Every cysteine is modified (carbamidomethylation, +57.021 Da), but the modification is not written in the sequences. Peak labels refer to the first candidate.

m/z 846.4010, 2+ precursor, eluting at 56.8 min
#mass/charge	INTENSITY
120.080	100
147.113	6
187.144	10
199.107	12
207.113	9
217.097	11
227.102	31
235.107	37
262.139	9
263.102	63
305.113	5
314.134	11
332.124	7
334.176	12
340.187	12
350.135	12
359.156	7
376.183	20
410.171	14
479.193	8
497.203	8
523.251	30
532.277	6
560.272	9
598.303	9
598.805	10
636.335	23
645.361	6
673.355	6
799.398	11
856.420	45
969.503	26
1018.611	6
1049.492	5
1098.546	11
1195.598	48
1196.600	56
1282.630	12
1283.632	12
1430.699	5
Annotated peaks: y1 +K 147.11; y2 +D 262.14; y3 +N 376.18; y4 +F 523.25; y5 +L 636.34; y6 +Y 799.40; y7 +G 856.42; y8 +I 969.50; y9 +E 1098.55; y10 +P 1195.60; y10(2+) 598.30; y11 +S 1282.63; b2 +FD 263.10; b3 +F 410.17; b4 +S 497.20; y3-17 359.16; b4-18 479.19; a2 235.11; int(PE-28) 199.11; int(PE) 227.10; int(SPE) 314.13; int(DFS-18) 332.12; int(IGY) 334.18; int(PEI) 340.19; int(DFS) 350.14; int(PEIGY) 560.27; int(PEIGYL) 673.36; F immonium 120.08; y10(2+) M+1 598.81; y10 M+1 1196.60; y11 M+1 1283.63
Candidate peptides:
- FDFSPEIGYLFNDK [confident, 99%]
Mods: none; Explained intensity: 91%

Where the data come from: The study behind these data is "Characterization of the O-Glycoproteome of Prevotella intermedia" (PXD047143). Taxon: Prevotella intermedia ATCC 25611 = DSM 20706. Sample details: strain: ATCC 25611. enzyme=trypsin. Instrument for these spectra: Orbitrap Fusion Lumos.